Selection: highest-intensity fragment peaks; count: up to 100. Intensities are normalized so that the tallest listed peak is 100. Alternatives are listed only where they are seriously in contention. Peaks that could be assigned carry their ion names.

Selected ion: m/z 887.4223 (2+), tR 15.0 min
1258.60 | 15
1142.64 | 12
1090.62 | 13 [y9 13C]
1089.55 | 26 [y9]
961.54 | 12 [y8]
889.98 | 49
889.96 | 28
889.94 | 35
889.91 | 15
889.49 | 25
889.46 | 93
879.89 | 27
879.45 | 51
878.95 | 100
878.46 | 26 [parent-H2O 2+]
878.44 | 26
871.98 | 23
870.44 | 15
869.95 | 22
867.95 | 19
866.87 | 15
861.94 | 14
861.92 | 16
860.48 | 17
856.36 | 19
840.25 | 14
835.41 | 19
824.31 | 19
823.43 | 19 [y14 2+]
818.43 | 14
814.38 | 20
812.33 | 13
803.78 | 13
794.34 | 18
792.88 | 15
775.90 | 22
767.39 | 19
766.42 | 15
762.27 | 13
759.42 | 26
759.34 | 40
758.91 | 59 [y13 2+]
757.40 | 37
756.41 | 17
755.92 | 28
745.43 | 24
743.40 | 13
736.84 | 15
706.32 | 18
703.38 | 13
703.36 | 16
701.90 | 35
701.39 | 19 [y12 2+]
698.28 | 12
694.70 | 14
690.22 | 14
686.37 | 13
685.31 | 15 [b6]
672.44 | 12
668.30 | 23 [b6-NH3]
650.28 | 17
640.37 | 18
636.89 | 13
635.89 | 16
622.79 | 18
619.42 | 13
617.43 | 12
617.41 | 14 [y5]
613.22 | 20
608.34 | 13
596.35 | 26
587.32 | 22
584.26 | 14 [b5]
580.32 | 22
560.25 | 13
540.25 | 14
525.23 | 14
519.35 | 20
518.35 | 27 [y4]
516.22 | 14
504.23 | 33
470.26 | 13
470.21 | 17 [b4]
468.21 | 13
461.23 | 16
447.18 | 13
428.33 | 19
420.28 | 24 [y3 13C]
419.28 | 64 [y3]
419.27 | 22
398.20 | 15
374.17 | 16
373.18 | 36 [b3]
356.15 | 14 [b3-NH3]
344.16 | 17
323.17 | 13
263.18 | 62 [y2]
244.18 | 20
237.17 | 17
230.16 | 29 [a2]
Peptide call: QEDPNTQQESVVRPF
P(correct): 99%
Chemical formula: C75H116N22O28
Monoisotopic mass: 1772.8329 Da
Mass error: -1.6 ppm
Matched intensity: 23%
Cleavages seen: 11 of 14
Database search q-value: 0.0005
Source protein: Chromatin assembly factor 1 subunit B (CAC2, Q04199)
Taxon: Saccharomyces cerevisiae
Peptide ends: one end was not made by the enzyme

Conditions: The origin of the sample is Saccharomyces cerevisiae. Experimental condition: strain: BY4741; material: isolated vacuoles; genotype: vps35 deletion; time: stationary phase. Proteolytic enzyme: trypsin. Expect fragment mass errors of up to 0.5 m/z.